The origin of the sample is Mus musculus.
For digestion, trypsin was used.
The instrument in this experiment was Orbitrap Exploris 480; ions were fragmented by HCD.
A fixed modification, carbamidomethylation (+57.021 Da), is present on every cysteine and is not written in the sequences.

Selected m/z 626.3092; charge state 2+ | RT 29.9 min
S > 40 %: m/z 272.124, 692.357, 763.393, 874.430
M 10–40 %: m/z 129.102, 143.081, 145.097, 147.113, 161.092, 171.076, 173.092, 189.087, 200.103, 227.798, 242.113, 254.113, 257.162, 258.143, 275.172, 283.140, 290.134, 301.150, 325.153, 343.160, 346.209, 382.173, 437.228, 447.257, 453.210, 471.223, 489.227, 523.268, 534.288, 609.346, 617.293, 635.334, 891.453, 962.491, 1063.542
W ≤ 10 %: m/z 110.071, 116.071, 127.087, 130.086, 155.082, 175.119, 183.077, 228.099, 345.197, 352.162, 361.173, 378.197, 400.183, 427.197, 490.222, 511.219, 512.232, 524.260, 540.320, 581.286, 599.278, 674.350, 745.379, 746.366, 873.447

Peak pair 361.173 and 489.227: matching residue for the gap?
Difference 128.054, in line with glutamine (Q) (residue mass 128.059).

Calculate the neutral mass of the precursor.
Neutral mass: 1250.604 Da; formula: (m/z − 1.00728) × 2.

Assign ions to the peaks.
y8 763.393, y7 692.357, b3-H2O 272.124, y9-NH3 874.430, y9 891.453, b2 189.087, b4-H2O 343.160, a2 161.092, b2-H2O 171.076, y10 962.491, y5 534.288, int(AQ) 200.103, int(TA) 173.092, int(TAQ) 301.150, y3 346.209, y4 447.257, int(TA-CO) 145.097, y1 147.113, y1-H2O 129.102, y6 635.334, int(TAQ-H2O) 283.140, y9-H2O++ 437.228, y2 275.172, y11 1063.542, y2-NH3 258.143, b5-H2O 471.223, b3 290.134, y2-H2O 257.162, y11-H2O++ 523.268, b7 617.293, b5 489.227, int(TA-H2O) 155.082, y1-NH3 130.086, y8-H2O 745.379, b4 361.173, y9-H2O 873.447, y8-NH3 746.366, y7-H2O 674.350, b7-H2O 599.278

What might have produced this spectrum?
TSTAQAGTSTAQK
Confidence in the match: very strong, 99%

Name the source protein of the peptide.
Interferon-activable protein 204 (Ifi204, P0DOV2), residues 143 to 155 (not unique: other genes encoding it, 1).

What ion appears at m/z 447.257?
Ion: y4. m/z: 447.257. Corresponds to the last 4 residues (TAQK), charge 1+.